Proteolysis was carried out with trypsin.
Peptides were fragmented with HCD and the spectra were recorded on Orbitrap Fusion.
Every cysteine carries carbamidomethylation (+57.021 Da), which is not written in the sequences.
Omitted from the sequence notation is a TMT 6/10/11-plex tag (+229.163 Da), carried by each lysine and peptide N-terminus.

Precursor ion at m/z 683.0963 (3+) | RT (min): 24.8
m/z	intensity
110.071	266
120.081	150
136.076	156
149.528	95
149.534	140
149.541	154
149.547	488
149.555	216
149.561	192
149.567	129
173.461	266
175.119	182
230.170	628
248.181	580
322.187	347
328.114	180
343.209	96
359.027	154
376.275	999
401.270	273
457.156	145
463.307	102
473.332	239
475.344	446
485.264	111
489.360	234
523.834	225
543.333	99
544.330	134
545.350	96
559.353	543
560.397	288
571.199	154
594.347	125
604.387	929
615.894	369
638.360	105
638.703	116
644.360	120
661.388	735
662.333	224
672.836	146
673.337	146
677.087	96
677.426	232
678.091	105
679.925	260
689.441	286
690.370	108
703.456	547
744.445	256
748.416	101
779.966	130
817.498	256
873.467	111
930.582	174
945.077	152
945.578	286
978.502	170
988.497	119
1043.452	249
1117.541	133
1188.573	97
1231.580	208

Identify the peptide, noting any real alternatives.
#1 KISGTTALQEALK (prob. 99%)

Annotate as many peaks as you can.
376.28 is y1, 230.17 is cleaved tag, 559.35 is b7^2, 615.89 is b8^2, 560.40 is y3, 689.44 is y4, 679.93 is b9^2, 744.45 is b10^2, 817.50 is y5, 489.36 is y2, 677.43 is prec-NH3^3, 523.83 is b6^2, 930.58 is y6, 779.97 is b11^2, 677.09 is prec-H2O^3

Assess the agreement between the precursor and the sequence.
Theoretical m/z = 683.0959, thus error = +0.7 ppm.

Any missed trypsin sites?
Cleavage was missed after K1, for a total of 1.